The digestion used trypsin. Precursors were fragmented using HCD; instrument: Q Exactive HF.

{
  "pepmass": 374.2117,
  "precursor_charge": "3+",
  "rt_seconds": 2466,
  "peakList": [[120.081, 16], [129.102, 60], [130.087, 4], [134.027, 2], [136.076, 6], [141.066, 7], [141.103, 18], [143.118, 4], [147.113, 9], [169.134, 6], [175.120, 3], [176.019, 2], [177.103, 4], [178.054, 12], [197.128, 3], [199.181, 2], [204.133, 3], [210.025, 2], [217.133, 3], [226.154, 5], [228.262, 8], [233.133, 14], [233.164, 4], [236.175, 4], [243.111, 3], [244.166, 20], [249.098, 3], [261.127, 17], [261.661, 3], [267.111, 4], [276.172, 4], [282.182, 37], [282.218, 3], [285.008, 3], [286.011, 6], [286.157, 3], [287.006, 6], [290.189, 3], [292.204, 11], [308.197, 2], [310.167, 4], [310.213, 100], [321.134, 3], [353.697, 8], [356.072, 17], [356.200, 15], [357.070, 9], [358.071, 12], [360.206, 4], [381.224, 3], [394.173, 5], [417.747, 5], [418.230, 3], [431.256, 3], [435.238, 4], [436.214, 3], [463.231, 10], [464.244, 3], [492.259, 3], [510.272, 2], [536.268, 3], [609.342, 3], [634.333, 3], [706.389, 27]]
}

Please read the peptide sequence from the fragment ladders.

Precursor m/z = 374.2117, charge = 3+, neutral mass = 1119.613 Da.

Beginning at water plus a proton (19.018), read the y ions from the C-terminus:
y1 147.113: +128.095 = K
y2 244.166: +97.053 = P
y3 381.224: +137.058 = H
y4 510.272: +129.048 = E
y5 609.342: +99.070 = V
y6 706.389: +97.047 = P
Between the last y ion and the whole peptide (MH+): 414.23 = a gap, left open

Result: [414.23]PVEHPK, incomplete where a mass is shown.

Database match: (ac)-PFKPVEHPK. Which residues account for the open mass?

414.23: (ac)-PFK, 414.227 by calculation
Its calculated mass is 1119.608 Da, and the precursor gives 1119.613.

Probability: 0.99
Assigned peaks: 147.11 y1; 244.17 y2; 381.22 y3; 510.27 y4; 609.34 y5; 706.39 y6; 353.70 y6++; 417.75 y7++; 129.10 y1-H2O; 130.09 y1-NH3; 226.15 y2-H2O; 492.26 y4-H2O; 120.08 immonium F